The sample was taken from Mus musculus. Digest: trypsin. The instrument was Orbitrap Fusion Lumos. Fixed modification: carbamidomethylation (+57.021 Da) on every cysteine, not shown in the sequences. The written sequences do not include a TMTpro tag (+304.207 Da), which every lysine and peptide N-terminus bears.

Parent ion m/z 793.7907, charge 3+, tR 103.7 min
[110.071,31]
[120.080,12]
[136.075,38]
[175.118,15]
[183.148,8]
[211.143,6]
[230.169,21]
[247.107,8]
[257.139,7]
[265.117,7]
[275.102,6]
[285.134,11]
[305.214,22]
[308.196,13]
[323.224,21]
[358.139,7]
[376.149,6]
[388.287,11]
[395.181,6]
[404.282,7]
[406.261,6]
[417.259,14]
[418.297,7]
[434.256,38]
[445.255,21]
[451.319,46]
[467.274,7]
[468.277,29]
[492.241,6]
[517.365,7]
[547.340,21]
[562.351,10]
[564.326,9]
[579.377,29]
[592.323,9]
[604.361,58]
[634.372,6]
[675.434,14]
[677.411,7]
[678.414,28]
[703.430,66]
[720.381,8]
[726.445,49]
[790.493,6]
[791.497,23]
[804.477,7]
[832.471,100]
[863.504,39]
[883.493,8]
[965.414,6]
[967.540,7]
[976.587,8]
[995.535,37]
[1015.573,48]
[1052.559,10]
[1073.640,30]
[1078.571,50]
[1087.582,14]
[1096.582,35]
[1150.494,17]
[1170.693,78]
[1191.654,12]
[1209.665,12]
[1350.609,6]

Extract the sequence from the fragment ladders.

The precursor's neutral mass is 2378.350 Da, given m/z 793.7907 and charge 3+.

With water plus a proton (19.018) as the starting point, the y ladder from the C-terminus reads:
y1 451.319: +432.301 = K(+304.21)
y2 579.377: +128.058 = Q
y3 726.445: +147.068 = F
y4 863.504: +137.059 = H
y5 976.587: +113.083 = L/I
y6 1073.640: +97.053 = P
y7 1170.693: +97.053 = P
Final y -> MH+: 1208.66 = an unresolved gap

From the N-terminus, the b series, with one proton (1.007) as its origin:
b1 434.256: +433.249 = E with the terminal +304.21
b2 547.340: +113.084 = L/I
b3 604.361: +57.021 = G
b4 703.430: +99.069 = V
b5 832.471: +129.041 = E
b6 995.535: +163.064 = Y
b7 1096.582: +101.047 = T
b8 1209.665: +113.083 = L/I

The match is the peptide ELGVEYTLPPLHFQK. Its calculated mass is 2378.350 Da. These steps cannot tell L from I.

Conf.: confident
Peak identities:
ion	m/z
immonium H	110.071
immonium F	120.080
immonium Y	136.075
int. LP-CO	183.148
int. LP	211.143
int. YT-H2O	247.107
int. HF-CO	257.139
int. YT	265.117
int. HF	285.134
intact tag	305.214
int. LPP	308.196
a1	406.261
b1	434.256
int. PPLH	445.255
y1	451.319
b2	547.340
y2-NH3	562.351
y2	579.377
int. PPLHF	592.323
b3	604.361
a4	675.434
b4	703.430
int. PPLHFQ	720.381
y3	726.445
a5	804.477
b5	832.471
y4	863.504
a6	967.540
y5	976.587
b6	995.535
y6	1073.640
b7-H2O	1078.571
b7	1096.582
y7	1170.693
b8-H2O	1191.654
b8	1209.665
Apparently also in the isolation window: YPLLLQSIGQNTEESTER (3+, m/z 794.75): y1 175.118, y4 492.241, b3 678.414, b4 791.497, y8 965.414, y10 1150.494, y12 1350.609